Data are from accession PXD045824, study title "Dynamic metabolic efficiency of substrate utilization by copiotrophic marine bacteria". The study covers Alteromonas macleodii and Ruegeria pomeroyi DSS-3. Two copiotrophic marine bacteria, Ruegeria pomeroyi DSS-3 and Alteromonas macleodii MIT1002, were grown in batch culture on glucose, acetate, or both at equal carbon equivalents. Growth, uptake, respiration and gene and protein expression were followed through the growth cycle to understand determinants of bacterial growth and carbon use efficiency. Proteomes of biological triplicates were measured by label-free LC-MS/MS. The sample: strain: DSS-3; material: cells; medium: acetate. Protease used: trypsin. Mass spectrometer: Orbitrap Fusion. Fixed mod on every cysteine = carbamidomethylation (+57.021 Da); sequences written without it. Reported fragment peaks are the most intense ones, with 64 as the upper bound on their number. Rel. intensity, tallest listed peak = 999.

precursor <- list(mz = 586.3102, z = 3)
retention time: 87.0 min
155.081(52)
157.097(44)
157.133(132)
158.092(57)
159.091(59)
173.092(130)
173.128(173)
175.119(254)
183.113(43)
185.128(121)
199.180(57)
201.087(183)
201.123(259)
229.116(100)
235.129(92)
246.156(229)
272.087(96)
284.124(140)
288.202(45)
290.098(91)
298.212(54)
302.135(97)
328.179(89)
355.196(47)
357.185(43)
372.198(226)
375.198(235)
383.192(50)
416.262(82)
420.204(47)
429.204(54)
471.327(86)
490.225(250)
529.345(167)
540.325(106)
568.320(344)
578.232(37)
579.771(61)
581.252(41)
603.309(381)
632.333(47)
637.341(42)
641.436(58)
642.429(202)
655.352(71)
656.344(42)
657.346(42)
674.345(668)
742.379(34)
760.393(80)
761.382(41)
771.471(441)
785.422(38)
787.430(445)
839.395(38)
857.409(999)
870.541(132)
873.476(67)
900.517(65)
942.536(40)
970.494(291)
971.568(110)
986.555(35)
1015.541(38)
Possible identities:
- RGSAPVSSDILALDEAR (99%)
Mods: none; Elemental formula: C73H125N23O27; Calculated mass: 1755.9115 Da; Error: -1.6 ppm; Protein: Serine--tRNA ligase (serS, Q5LR07); Location: 21-37; Organism: Ruegeria pomeroyi; Residues whose order the peaks leave open: R1-A4
Interpreted peaks:
155.081(52) [none]
157.097(44) [none]
157.133(132) [internal-LA-CO]
158.092(57) [y1-NH3]
159.091(59) [none]
173.092(130) [internal-EA-CO]
173.128(173) [none]
175.119(254) [y1]
183.113(43) [none]
185.128(121) [internal-LA]
199.180(57) [none]
201.087(183) [internal-EA]
201.123(259) [internal-DI-CO]
229.116(100) [internal-DI]
235.129(92) [b5^2]
246.156(229) [y2]
272.087(96) [internal-SSD-H2O]
284.124(140) [none]
288.202(45) [none]
290.098(91) [internal-SSD]
298.212(54) [internal-ILA]
302.135(97) [none]
328.179(89) [b7^2]
355.196(47) [internal-SAPV]
357.185(43) [y3-H2O]
372.198(226) [b4]
375.198(235) [y3]
383.192(50) [none]
416.262(82) [none]
420.204(47) [b9-H2O^2]
429.204(54) [b9^2]
471.327(86) [none]
490.225(250) [y4]
529.345(167) [none]
540.325(106) [a6]
568.320(344) [b6]
578.232(37) [none]
579.771(61) [none]
581.252(41) [none]
603.309(381) [y5]
632.333(47) [none]
637.341(42) [b7-H2O]
641.436(58) [none]
642.429(202) [none]
655.352(71) [b7]
656.344(42) [none]
657.346(42) [none]
674.345(668) [y6]
742.379(34) [b8]
760.393(80) [none]
761.382(41) [none]
771.471(441) [none]
785.422(38) [none]
787.430(445) [y7]
839.395(38) [b9-H2O]
857.409(999) [b9]
870.541(132) [none]
873.476(67) [none]
900.517(65) [y8]
942.536(40) [none]
970.494(291) [b10]
971.568(110) [none]
986.555(35) [none]
1015.541(38) [y9]